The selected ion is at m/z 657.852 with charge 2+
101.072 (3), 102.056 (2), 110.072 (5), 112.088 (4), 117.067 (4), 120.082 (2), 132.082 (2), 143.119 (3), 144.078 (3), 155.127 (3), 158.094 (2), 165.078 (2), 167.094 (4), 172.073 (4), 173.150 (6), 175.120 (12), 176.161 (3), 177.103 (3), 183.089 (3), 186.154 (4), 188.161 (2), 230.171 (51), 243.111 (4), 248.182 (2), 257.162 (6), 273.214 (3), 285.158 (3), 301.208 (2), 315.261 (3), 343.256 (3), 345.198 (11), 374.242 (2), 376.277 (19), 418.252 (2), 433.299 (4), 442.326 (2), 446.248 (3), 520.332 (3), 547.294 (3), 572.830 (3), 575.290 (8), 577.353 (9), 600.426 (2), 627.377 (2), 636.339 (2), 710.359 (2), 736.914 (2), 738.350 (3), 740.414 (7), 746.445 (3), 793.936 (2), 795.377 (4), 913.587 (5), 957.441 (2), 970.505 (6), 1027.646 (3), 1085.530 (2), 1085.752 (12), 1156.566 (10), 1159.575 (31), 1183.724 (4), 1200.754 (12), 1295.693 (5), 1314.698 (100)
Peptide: (tmt)-DTEYGSGK(tmt)
Match confidence: 99%
Modified residues: a TMT 6/10/11-plex tag on the N-terminus and a TMT 6/10/11-plex tag on K8; Molecular formula: C51[13C]8H93N11[15N]2O20; Monoisotopic mass: 1313.6869 Da; Explained intensity: 53%; Bond coverage: 7 of 7; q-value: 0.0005
Annotation:
- 102.056: immonium E
- 230.171: cleaved tag
- 345.198: b1
- 376.277: y1
- 418.252: a2
- 433.299: y2
- 446.248: b2
- 520.332: y3
- 547.294: a3
- 575.290: b3
- 577.353: y4
- 710.359: a4
- 738.350: b4
- 740.414: y5
- 795.377: b5
- 970.505: y7
- 1314.698: prec

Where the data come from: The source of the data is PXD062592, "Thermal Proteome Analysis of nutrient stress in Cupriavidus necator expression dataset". The sample was prepared from Cupriavidus necator H16. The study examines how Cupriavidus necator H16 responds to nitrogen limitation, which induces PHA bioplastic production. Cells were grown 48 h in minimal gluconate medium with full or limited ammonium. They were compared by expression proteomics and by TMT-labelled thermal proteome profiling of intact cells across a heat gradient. Recorded for this sample: strain: H16; material: cells. The proteins were cleaved with trypsin. The peptides were measured on Q Exactive. The software merged each recognised isotope cluster into one peak at charge 1.